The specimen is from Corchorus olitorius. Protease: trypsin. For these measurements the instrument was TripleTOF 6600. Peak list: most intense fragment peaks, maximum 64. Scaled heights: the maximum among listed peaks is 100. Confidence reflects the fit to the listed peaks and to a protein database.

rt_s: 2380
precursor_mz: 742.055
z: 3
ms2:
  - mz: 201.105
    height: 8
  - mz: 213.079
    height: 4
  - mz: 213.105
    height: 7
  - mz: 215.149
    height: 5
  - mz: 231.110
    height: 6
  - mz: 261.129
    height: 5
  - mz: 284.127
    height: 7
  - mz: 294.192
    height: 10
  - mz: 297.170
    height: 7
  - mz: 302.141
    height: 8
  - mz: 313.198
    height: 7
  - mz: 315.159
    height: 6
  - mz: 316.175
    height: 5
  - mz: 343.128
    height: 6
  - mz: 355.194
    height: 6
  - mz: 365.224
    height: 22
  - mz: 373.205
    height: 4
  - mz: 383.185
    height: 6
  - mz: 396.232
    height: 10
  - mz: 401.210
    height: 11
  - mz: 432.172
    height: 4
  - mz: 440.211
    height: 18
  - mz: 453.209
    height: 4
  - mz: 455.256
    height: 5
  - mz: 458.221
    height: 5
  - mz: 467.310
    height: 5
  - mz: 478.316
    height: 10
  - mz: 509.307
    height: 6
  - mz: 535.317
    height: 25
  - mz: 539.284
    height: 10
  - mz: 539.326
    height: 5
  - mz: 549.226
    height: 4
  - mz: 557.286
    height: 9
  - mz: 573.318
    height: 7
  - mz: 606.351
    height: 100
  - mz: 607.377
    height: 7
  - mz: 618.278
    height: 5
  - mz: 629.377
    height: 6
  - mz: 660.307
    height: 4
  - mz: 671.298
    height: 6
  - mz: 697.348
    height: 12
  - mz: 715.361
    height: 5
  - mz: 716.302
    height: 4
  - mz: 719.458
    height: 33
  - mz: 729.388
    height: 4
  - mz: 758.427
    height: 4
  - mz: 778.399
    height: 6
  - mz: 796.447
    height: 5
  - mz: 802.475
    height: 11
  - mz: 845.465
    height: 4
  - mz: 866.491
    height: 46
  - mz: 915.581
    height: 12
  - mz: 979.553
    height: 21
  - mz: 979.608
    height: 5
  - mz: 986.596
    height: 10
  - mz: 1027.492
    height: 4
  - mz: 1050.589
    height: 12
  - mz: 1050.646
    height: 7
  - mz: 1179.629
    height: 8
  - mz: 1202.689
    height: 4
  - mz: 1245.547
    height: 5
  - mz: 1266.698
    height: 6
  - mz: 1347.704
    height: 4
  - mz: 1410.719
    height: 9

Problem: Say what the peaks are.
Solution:
y2 +FK: 294.192
y3 +A: 365.224
y4 +L: 478.316
y5 +G: 535.317
y6 +A: 606.351
y7 +L: 719.458
y8 +M[Oxidation]: 866.491
y9 +I: 979.553
y10 +A: 1050.589
y11 +E: 1179.629
y12 +S: 1266.698
y14 +GS: 1410.719
b3 +ETA: 302.141
b4 +V: 401.210
b5 +G: 458.221
b6 +V: 557.286
b8 +GT: 715.361
b14: 1245.547
y8-CH4SO: 802.475
y10-CH4SO: 986.596
b2-H2O: 213.079
b3-H2O: 284.127
b4-H2O: 383.185
b5-H2O: 440.211
b6-H2O: 539.284
b8-H2O: 697.348
b9-H2O: 796.447
b12-H2O: 1027.492
a4: 373.205
internal-IM[Oxidation]: 261.129

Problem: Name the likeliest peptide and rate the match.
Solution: {"ETAVGVGTVGSSEAIM[Oxidation]LAGLAFK": "very strong, 99%"}

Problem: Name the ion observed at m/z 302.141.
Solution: m/z 302.141, ion b3, the first 3 residues (ETA), charge 1+.

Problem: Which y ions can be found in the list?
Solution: y2, y3, y4, y5, y6, y7, y8, y9, y10, y11, y12 and y14.

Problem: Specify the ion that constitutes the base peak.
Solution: The peak at m/z 606.351 belongs to y6, i.e. the last 6 residues (AGLAFK), charge 1+.